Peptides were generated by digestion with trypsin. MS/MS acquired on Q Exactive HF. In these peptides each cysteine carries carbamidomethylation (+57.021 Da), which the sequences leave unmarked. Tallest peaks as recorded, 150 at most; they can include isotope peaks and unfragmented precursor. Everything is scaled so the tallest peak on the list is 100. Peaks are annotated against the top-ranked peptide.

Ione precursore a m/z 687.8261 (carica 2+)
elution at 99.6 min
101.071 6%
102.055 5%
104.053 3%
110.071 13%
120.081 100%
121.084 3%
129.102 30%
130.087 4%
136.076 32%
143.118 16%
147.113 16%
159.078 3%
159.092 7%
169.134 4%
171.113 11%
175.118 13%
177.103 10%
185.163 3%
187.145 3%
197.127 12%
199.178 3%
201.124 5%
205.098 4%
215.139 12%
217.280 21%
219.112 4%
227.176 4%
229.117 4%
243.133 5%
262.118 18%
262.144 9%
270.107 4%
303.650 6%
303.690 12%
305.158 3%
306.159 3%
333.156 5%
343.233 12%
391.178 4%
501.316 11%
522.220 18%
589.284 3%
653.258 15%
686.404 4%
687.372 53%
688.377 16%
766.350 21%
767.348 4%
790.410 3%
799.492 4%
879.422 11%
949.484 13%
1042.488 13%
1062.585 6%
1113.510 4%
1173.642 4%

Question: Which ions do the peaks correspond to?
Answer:
147.113  y1 +K
262.144  y2 +D
391.178  y3 +E
522.220  y4 +M
653.258  y5 +M
766.350  y6 +L
879.422  y7 +L
1042.488  y8 +Y
262.118  b3 +GGF
333.156  b4 +A
1113.510  b10
129.102  y1-H2O
130.087  y1-NH3
305.158  a4
177.103  int(GF-CO)
199.178  int(LL-CO)
205.098  int(GF)
219.112  int(FA)
227.176  int(LL)
102.055  imm(E)
104.053  imm(M)
120.081  imm(F)
136.076  imm(Y)
121.084  imm(F) isotope
767.348  y6 isotope

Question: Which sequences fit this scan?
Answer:
1) GGFAYLLMMEDK	firm, 99%

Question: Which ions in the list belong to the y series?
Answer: y1, y2, y3, y4, y5, y6, y7 and y8.

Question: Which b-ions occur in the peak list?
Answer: b3, b4 and b10.

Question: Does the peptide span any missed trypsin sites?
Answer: None were missed.